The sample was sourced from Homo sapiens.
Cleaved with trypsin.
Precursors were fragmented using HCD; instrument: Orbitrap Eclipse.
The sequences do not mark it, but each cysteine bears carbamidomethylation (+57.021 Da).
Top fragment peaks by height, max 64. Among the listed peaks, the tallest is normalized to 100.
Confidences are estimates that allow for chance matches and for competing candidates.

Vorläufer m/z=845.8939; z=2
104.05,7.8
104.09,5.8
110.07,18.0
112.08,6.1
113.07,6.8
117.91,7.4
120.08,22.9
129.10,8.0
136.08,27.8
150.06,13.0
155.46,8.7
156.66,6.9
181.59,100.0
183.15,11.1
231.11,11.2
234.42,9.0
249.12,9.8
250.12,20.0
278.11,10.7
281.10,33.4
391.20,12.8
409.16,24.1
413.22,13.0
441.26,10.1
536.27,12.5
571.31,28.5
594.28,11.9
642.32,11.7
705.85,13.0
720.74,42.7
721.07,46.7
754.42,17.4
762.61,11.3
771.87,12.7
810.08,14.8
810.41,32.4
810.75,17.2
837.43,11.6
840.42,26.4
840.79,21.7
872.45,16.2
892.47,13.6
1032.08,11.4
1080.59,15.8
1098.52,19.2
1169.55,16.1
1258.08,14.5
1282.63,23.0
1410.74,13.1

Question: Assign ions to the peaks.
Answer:
y1 +M: 150.06
y2 +M: 281.10
y3 +Q: 409.16
b2 +NY: 278.11
b3 +I: 391.20
b9: 1098.52
b10 +A: 1169.55
b11 +I: 1282.63
a2: 250.12
M immonium: 104.05
Y immonium: 136.08

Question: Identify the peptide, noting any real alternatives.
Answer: NYISQYSEIAIQMM
Match confidence: confident, 99%

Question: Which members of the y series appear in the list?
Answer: y1, y2 and y3.

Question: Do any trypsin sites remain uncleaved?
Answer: There are none.

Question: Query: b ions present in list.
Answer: b2, b3, b9, b10 and b11.